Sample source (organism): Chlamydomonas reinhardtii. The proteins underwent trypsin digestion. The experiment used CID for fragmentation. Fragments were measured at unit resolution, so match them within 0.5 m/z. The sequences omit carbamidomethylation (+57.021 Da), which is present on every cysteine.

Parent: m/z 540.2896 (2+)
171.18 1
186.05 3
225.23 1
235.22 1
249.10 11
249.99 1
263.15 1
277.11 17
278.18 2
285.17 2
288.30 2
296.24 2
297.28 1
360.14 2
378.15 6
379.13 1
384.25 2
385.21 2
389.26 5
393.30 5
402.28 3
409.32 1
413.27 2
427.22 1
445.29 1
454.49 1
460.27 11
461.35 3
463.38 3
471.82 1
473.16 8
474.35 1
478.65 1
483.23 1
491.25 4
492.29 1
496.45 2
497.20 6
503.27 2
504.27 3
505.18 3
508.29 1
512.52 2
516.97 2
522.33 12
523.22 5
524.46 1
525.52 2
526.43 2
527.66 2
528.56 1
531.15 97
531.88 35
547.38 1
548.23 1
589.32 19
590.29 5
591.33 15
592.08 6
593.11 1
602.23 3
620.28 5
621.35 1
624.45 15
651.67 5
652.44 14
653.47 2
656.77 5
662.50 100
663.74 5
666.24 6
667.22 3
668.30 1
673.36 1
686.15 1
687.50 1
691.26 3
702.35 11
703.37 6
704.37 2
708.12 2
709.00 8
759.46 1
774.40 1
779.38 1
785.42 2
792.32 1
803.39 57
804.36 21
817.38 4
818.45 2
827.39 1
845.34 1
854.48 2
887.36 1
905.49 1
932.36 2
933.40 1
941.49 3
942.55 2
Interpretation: FETLEATLR
Reliability: high
Elemental formula: C48H78N12O16 | Calculated mass: 1078.5659 Da | Mass error: -1.1 ppm | Backbone bonds with an ion: 6 of 8 | Source protein: Uncharacterized protein (CHLRE_17g720450v5, A0A2K3CQA7)
Assignments: [(249.10, "a2"), (277.11, "b2"), (288.30, "y2"), (360.14, "b3-H2O"), (378.15, "b3"), (379.13, "b3 13C"), (389.26, "y3"), (402.28, "y7^2+"), (460.27, "y4"), (461.35, "y4 13C"), (473.16, "b4-H2O"), (474.35, "b4-H2O 13C"), (491.25, "b4"), (492.29, "b4 13C"), (531.15, "precursor-H2O^2+"), (589.32, "y5"), (590.29, "y5 13C"), (602.23, "b5-H2O"), (620.28, "b5"), (621.35, "b5 13C"), (691.26, "b6"), (702.35, "y6"), (703.37, "y6 13C"), (803.39, "y7"), (804.36, "y7 13C")]